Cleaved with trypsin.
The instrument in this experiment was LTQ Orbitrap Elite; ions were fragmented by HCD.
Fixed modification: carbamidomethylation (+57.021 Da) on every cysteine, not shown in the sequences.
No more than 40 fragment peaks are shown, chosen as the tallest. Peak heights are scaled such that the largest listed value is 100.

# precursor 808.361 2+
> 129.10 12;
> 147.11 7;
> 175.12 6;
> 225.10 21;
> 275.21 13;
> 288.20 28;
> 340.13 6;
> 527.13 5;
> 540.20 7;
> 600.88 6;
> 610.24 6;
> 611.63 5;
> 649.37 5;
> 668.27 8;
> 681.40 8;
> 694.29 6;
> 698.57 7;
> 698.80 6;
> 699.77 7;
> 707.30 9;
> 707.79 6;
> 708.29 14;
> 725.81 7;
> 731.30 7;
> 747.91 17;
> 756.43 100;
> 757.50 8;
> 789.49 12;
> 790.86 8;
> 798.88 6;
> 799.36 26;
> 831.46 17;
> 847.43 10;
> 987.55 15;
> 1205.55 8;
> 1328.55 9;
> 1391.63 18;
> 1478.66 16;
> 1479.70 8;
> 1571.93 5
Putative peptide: HSDAEQTTLDDDLR
P(correct): 0.99
Other candidates: n/a
PTMs: none | Molecular formula: C64H102N20O29 | Theoretical neutral mass: 1614.7122 Da | Matched intensity: 31% | Neutral mass: 1614.707 Da | Order not shown by the fragments: T7-D12
Matched peaks: 288.20 [y2]; 799.36 [precursor-H2O 2+]; 225.10 [b2]; 1391.63 [y12]; 1478.66 [y13]; 1328.55 [b12]; 668.27 [b6]; 1205.55 [y10]; 540.20 [b5]; 175.12 [y1]; 340.13 [b3]